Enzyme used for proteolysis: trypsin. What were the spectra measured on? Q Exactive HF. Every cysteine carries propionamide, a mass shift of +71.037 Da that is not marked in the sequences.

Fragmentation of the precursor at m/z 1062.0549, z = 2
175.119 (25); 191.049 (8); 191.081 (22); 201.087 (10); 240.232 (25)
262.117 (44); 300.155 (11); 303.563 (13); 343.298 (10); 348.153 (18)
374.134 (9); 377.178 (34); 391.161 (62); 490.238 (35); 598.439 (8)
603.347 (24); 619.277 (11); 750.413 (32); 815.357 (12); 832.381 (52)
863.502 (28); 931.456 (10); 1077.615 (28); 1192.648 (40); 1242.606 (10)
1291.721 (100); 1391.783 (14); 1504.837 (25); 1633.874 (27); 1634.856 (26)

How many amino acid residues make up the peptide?
Residues: 18.

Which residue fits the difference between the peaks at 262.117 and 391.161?
That is a gap of 129.044, so it matches glutamate (E) (residue mass 129.043).

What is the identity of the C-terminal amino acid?
Arginine, i.e. R.

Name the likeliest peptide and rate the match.
- (carb)-FAEVENVVDTILFLLSDR - highly likely

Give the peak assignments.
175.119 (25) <y1>; 191.049 (8) <?>; 191.081 (22) <b1>; 201.087 (10) <int AE>; 240.232 (25) <?>
262.117 (44) <b2>; 300.155 (11) <int AEV>; 303.563 (13) <?>; 343.298 (10) <?>; 348.153 (18) <?>
374.134 (9) <?>; 377.178 (34) <y3>; 391.161 (62) <b3>; 490.238 (35) <?>; 598.439 (8) <?>
603.347 (24) <y5>; 619.277 (11) <b5>; 750.413 (32) <y6>; 815.357 (12) <b7-NH3>; 832.381 (52) <b7>
863.502 (28) <y7>; 931.456 (10) <b8>; 1077.615 (28) <y9>; 1192.648 (40) <y10>; 1242.606 (10) <b11-H2O>
1291.721 (100) <y11>; 1391.783 (14) <?>; 1504.837 (25) <y13>; 1633.874 (27) <?>; 1634.856 (26) <?>

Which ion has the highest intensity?
The ion at m/z 1291.721 is y11, corresponding to the last 11 residues (VDTILFLLSDR), charge 1+.

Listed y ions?
y1, y3, y5, y6, y7, y9, y10, y11 and y13.

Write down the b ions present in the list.
b1, b2, b3, b5, b7 and b8.